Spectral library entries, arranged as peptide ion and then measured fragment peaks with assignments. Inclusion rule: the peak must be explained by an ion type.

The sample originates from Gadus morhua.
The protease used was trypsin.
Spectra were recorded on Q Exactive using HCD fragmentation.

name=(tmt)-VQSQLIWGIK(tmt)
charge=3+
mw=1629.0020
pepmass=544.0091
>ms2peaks
m_z = 898.556; relInt = 0.22; annotation = b6
m_z = 845.545; relInt = 0.05; annotation = y5
m_z = 785.473; relInt = 0.80; annotation = b5
m_z = 757.478; relInt = 0.13; annotation = a5
m_z = 732.461; relInt = 0.62; annotation = y4
m_z = 715.435; relInt = 0.04; annotation = y4-NH3
m_z = 672.388; relInt = 1.00; annotation = b4
m_z = 654.377; relInt = 0.07; annotation = b4-H2O
m_z = 644.393; relInt = 0.18; annotation = a4
m_z = 546.382; relInt = 0.88; annotation = y3
m_z = 526.319; relInt = 0.09; annotation = b3-H2O
m_z = 516.334; relInt = 0.05; annotation = a3
m_z = 489.360; relInt = 0.29; annotation = y2
m_z = 457.297; relInt = 0.26; annotation = b2
m_z = 376.276; relInt = 0.82; annotation = y1
m_z = 358.220; relInt = 0.07; annotation = y4-NH3^2
m_z = 329.239; relInt = 0.16; annotation = b1
m_z = 301.244; relInt = 0.06; annotation = a1
m_z = 244.108; relInt = 0.06; annotation = int. WG
m_z = 230.170; relInt = 0.57; annotation = tag ion
m_z = 159.092; relInt = 0.56; annotation = W immonium
Est. probability: 0.99